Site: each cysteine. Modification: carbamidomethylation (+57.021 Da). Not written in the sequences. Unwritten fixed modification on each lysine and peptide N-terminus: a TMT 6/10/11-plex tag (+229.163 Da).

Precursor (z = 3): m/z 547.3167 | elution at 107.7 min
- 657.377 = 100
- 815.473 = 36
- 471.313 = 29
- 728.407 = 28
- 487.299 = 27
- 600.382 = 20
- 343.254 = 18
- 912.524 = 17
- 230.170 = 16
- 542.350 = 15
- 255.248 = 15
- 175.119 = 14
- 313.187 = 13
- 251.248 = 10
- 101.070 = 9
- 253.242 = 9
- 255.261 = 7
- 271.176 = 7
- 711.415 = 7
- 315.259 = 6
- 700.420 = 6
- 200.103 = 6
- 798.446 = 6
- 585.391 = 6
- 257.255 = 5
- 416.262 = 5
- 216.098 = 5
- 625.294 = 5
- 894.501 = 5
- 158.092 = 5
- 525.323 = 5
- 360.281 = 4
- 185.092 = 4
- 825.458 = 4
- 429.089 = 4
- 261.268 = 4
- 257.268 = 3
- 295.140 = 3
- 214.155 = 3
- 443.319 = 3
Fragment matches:
  175.119 y1 +R
  416.262 y3 +QI
  487.299 y4 +A
  600.382 y5 +L
  815.473 y7 +SQ
  912.524 y8 +P
  343.254 b1 +L
  471.313 b2 +Q
  542.350 b3 +A
  657.377 b4 +D
  728.407 b5 +A
  158.092 y1-NH3
  271.176 y2-NH3
  711.415 y6-NH3
  798.446 y7-NH3
  525.323 b3-NH3
  315.259 a1
  443.319 a2
  700.420 a5
  185.092 internal PS
  200.103 internal QA
  216.098 internal SQ
  313.187 internal QLA
  101.070 imm Q
  230.170 cleaved tag
Peptide matches:
#1 LQADAPSQLAQIR (prob. 0.99)
Molecular formula: C68[13C]4H123N20[15N]O22
Monoisotopic mass: 1638.9256 Da
Precursor error: +1.6 ppm
Share of listed intensity explained: 82%
Bond coverage: 10 of 12
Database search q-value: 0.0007
Peptide ends: one end was not made by the enzyme

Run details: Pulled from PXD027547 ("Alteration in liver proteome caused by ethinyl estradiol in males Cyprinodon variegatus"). The biological material was derived from Cyprinodon variegatus. Conditions of this sample: run type: fraction series; material: liver; sex: male; TMT mix: 5 ethinyl estradiol 100 ng/L pools and 5 solvent control (DMSO) pools; time: 7 days exposure. Enzymatic digestion was performed using trypsin. Mass spectrometer used: LTQ Orbitrap Elite.